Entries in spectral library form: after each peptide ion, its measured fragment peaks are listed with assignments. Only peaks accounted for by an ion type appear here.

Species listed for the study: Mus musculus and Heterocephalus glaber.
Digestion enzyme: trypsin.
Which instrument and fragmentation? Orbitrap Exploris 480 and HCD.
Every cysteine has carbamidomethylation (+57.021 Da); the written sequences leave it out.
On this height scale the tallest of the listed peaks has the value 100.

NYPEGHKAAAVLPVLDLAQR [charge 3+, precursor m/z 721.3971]
110.072  4 <Imm-H>, 136.076  11 <Imm-Y>, 169.133  12 <internal PV-CO>, 175.119  4 <y1>,
197.129  6 <internal PV>, 242.148  3 <internal AAV>, 250.119  57 <a2>, 278.114  11 <b2>,
310.214  2 <internal VLP>, 374.216  4 <y3>, 421.185  3 <internal PEGH>, 425.239  3 <internal PVLD>,
456.270  20 <y8++>, 487.300  18 <y4>, 549.277  5 <internal PEGHK>, 602.325  16 <y5>,
715.412  29 <y6>, 814.485  14 <y7>, 894.504  3 <y17++>, 911.532  100 <y8>,
943.036  11 <y18++>, 1024.617  11 <y9>, 1039.508  3 <b10>, 1123.677  3 <y10>,
1138.576  7 <b11>, 1194.734  2 <y11>, 1251.650  6 <b12>
Probability correct: 0.99

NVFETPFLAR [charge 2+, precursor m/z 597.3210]
120.081  11 <Imm-F>, 175.119  8 <y1>, 186.124  76 <a2>, 214.119  20 <b2>,
249.122  5 <internal FE-CO>, 277.119  7 <internal FE>, 302.186  4 <y5++>, 343.702  2 <y6-H2O++>,
358.212  2 <internal PFL>, 361.188  8 <b3>, 506.314  3 <y4>, 586.334  7 <y5-NH3>,
603.362  39 <y5>, 704.409  33 <y6>, 815.444  5 <y7-H2O>, 833.451  38 <y7>,
962.504  5 <y8-H2O>, 980.522  100 <y8>
Probability correct: 0.99

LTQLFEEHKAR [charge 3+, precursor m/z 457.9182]
110.072  19 <Imm-H>, 112.087  10 <Imm-R-NH3>, 120.081  36 <Imm-F>, 175.119  31 <y1>,
187.144  49 <a2>, 197.128  21 <b2-H2O>, 215.139  27 <b2>, 230.114  51 <internal TQ>,
246.157  17 <y2>, 256.160  16 <y4++>, 311.676  10 <y5-H2O++>, 343.199  15 <b3>,
374.252  33 <y3>, 376.197  12 <y6-H2O++>, 385.201  20 <y6++>, 506.267  12 <y8-H2O++>,
511.313  57 <y4>, 515.278  75 <y8++>, 570.302  57 <y9-H2O++>, 570.797  60 <y9-NH3++>,
629.831  25 <y10++>, 640.359  44 <y5>, 769.398  70 <y6>, 916.464  100 <y7>,
1029.552  48 <y8>
Probability correct: 0.99

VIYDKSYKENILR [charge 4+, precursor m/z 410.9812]
129.114  6 <Imm-R>, 136.076  100 <Imm-Y>, 175.119  24 <y1>, 185.165  58 <a2>,
213.160  7 <b2>, 223.108  10 <internal SY-CO>, 233.093  8 <internal SY-H2O>, 244.130  14 <internal DK>,
251.103  15 <internal SY>, 279.097  6 <internal YD>, 288.204  25 <y2>, 333.183  6 <b8+++>,
386.737  10 <y6++>, 401.288  14 <y3>, 407.194  8 <internal YDK>, 422.568  15 <y10+++>,
476.920  26 <y11+++>, 477.257  32 <y11+++ isotope>, 494.223  10 <internal YDKS>, 502.775  6 <y8-H2O++>,
503.275  7 <y8-NH3++>, 511.785  35 <y8++>, 514.618  7 <y12+++>, 515.334  35 <y4>,
566.825  6 <y9-H2O++>, 567.327  7 <y9-NH3++>, 575.832  37 <y9++>, 624.837  12 <y10-NH3++>,
633.346  64 <y10++>, 644.371  56 <y5>, 705.867  6 <y11-H2O++>, 706.370  11 <b6>,
714.878  48 <y11++>, 772.464  33 <y6>, 935.536  23 <y7>, 1022.564  38 <y8>
Probability correct: 0.99

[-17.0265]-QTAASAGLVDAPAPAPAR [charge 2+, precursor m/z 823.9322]
175.120  6 <y1>, 198.087  3 <internal SAG-H2O>, 216.099  4 <internal SAG>, 266.115  18 <b3-H2O>,
266.149  3 <internal PAP>, 270.182  3 <internal GLV>, 284.125  23 <b3>, 287.136  3 <internal ASAG>,
326.183  6 <y3-NH3>, 327.166  17 <a4>, 329.183  7 <internal SAGL>, 337.188  4 <internal APAP>,
343.210  28 <y3>, 355.161  49 <b4>, 424.183  44 <b5-H2O>, 442.193  27 <b5>,
494.272  5 <y5-NH3>, 495.220  42 <b6-H2O>, 511.300  36 <y5>, 513.231  18 <b6>,
552.242  19 <b7-H2O>, 570.252  92 <b7>, 582.336  4 <y6>, 662.363  5 <y7-NH3>,
679.389  96 <y7>, 683.339  17 <b8>, 750.426  90 <y8>, 782.402  5 <b9>,
848.428  3 <y9-NH3>, 865.453  100 <y9>, 946.511  3 <y10-H2O>, 964.522  84 <y10>,
1077.605  19 <y11>, 1134.629  75 <y12>, 1205.665  24 <y13>, 1292.694  14 <y14>
Probability correct: 0.99